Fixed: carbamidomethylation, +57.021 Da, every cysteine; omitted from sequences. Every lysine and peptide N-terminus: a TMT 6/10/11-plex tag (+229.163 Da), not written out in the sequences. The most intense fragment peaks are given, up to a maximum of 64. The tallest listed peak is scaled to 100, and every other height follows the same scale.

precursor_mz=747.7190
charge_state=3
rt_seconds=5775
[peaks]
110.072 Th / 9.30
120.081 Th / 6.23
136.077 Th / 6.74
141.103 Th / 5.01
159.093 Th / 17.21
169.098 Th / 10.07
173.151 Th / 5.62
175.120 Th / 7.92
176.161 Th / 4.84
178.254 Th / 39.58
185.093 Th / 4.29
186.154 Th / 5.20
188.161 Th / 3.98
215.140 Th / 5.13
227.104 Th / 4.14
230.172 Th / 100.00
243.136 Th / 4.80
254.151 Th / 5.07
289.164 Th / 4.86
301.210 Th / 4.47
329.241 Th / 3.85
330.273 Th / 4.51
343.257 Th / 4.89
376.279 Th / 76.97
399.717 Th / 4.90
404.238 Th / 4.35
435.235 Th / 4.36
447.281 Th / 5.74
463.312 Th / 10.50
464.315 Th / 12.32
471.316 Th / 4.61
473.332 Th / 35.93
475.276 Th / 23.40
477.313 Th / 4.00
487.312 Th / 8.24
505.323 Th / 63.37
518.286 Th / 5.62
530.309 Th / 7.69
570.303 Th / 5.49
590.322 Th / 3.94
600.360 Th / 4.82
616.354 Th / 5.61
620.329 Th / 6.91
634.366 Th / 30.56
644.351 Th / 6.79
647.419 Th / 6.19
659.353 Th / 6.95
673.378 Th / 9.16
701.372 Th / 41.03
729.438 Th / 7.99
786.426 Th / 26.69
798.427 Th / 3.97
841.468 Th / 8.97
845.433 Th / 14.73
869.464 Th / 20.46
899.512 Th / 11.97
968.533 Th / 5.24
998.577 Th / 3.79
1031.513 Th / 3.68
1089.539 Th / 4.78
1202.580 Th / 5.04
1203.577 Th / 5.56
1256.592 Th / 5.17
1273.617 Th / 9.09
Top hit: SSAPEPAVANGWWELQNR (confidence 0.99)
Modified residues: only the fixed ones
Chemical formula: C97[13C]4H150N27[15N]O30
Calculated mass: 2240.1177 Da
Explained intensity: 39%
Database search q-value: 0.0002
Source protein: Nitrilase/cyanide hydratase and apolipoprotein N-acyltransferase (Dhaf_0304, B8G0V2)
Location: 202-219
Organism: Desulfitobacterium hafniense
Measured neutral mass: 2240.135 Da
Residues whose order the peaks leave open: S1-S2, P4-E5, N10-G11, L15-Q16
Fragment assignments: 159.093 imm W, 175.120 y1, 230.172 tag ion, 289.164 y2, 404.238 b2, 447.281 a3, 475.276 b3, 530.309 y4, 659.353 y5, 673.378 a5, 701.372 b5, 798.427 b6, 841.468 a7, 845.433 y6, 869.464 b7, 968.533 b8, 1031.513 y7, 1202.580 y9, 1203.577 y9 iso1, 1256.592 y10-NH3, 1273.617 y10

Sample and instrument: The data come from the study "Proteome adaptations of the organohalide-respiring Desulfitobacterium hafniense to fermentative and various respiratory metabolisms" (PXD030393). Species: Desulfitobacterium hafniense DCB-2. The sample: strain: DCB-2; material: cells; extract: OFF-Gel peptide fraction; fraction: 01. Enzymatic digestion was performed using trypsin. The spectra come from Orbitrap Fusion Lumos, and fragmentation was by HCD.